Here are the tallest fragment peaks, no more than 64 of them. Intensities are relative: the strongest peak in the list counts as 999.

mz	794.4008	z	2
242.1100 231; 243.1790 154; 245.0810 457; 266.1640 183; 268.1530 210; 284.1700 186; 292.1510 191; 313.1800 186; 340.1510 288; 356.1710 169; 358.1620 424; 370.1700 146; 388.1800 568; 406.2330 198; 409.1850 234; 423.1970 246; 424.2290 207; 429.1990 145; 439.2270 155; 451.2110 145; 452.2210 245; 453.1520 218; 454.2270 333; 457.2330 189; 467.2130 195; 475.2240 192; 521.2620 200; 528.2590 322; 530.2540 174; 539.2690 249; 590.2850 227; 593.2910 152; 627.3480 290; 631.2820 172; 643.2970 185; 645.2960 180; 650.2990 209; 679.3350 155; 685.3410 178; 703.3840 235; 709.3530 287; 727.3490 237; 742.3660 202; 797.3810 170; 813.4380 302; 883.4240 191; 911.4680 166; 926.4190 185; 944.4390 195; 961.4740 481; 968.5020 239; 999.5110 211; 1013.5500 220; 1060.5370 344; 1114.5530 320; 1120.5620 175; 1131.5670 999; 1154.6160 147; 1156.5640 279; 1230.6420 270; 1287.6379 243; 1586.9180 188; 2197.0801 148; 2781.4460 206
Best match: EDLVAVEEIRDVSN
Probability: 0.99
Close rivals: none close
Formula: C66H110N18O27 | Monoisotopic mass: 1586.7788 Da | Species: Homo sapiens
Matched peaks:
245.0810	b2
340.1510	b3-H2O
358.1620	b3
429.1990	internal-AVEE
439.2270	b4-H2O
457.2330	b4
528.2590	b5
590.2850	y5
627.3480	b6
703.3840	y6
944.4390	y8-NH3
961.4740	y8
1060.5370	y9
1114.5530	y10-NH3
1131.5670	y10
1154.6160	b10
1230.6420	y11

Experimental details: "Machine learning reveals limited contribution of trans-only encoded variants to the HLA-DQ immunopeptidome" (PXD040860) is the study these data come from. Taxon: Homo sapiens. Experimental condition: run type: fraction series; strain: IHW09063; material: HLA-homozygous B lymphoblastoid cells; medium: RPMI with 15% fetal bovine serum and sodium pyruvate; extract: HLA-DQ-bound peptides (SPVL3 antibody affinity eluate); fraction: RP-HPLC fraction 21. Which protease was used? None; the peptides were measured undigested. Recorded on TripleTOF 5600.